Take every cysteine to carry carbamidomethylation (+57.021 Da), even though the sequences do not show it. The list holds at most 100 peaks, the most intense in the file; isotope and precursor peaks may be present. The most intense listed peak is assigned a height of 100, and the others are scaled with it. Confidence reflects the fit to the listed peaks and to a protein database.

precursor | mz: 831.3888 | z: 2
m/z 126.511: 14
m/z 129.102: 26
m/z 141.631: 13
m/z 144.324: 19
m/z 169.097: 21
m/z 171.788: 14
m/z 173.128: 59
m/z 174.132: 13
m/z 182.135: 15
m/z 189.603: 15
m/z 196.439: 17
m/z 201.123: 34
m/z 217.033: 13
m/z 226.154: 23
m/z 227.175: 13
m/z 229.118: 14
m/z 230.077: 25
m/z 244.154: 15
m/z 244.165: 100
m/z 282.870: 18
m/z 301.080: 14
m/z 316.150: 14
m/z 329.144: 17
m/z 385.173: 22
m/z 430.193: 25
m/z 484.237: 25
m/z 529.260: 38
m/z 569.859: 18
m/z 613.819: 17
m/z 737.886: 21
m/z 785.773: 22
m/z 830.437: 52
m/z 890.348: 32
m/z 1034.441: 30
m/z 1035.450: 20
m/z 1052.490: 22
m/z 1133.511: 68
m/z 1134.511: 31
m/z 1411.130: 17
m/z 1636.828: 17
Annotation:
* 129.102 = y(1)-H2O
* 173.128 = a(2)
* 174.132 = a(2) isotope
* 201.123 = b(2)
* 226.154 = y(2)-H2O
* 229.118 = internal-LD
* 230.077 = internal-DN
* 244.165 = y(2)
* 316.150 = b(3)
* 329.144 = internal-DNV
* 430.193 = b(4)
* 529.260 = b(5)
* 1034.441 = y(9)
* 1035.450 = y(9) isotope
* 1133.511 = y(10)
* 1134.511 = y(10) isotope
Shortlist:
1. SLDNVVEDNMSVDPK (fairly confident)
Theoretical neutral mass: 1660.7614 Da
Precursor error: +1.0 ppm
Matched intensity: 54%
Protein's organism: Sparus aurata
Order taken from the database: S1-L2, E7-D13, P14-K15

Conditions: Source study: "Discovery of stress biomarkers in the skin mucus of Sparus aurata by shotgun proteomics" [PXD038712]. The sample was sourced from Sparus aurata. Sample details: material: skin mucus; treatment: hypoxia. enzyme=trypsin. For these measurements the instrument was Q Exactive.